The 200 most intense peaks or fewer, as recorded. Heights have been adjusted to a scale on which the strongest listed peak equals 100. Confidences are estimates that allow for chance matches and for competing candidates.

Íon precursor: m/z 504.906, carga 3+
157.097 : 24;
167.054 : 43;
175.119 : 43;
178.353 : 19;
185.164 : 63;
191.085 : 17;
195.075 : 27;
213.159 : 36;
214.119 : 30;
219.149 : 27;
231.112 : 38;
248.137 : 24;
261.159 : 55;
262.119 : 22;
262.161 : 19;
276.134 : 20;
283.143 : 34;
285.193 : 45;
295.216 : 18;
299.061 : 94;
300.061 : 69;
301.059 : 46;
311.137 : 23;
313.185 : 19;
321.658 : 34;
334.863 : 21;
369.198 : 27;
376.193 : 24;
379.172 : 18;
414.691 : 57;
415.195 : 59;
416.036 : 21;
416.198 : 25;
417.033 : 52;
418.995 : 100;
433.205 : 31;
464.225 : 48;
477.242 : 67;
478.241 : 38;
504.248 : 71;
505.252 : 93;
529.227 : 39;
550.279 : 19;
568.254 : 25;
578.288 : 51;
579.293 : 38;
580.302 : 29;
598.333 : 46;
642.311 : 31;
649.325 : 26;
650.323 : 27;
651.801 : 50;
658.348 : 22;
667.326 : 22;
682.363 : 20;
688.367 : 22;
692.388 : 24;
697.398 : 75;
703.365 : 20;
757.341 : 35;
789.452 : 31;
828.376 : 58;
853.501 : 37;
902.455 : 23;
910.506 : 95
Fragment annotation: y1 175.119 | a2 248.137 | b2 276.134 | y5++ 321.658 | y3 369.198 | y6++ 379.172 | y7++ 414.691 | y7++ 13C 415.195 | internal FVAD 433.205 | y8++ 464.225 | y4 529.227 | b4-H2O 568.254 | y5 642.311 | b5-H2O 667.326 | y6 757.341 | y7 828.376
Rank 1: QFYFVADIC[Carbamidomethyl]HGR, probability 99%
Chemical formula: C69H97N19O18S
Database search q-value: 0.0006

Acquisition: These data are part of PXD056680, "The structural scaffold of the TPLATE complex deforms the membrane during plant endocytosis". Sample species: Arabidopsis thaliana. Digestion enzyme: trypsin.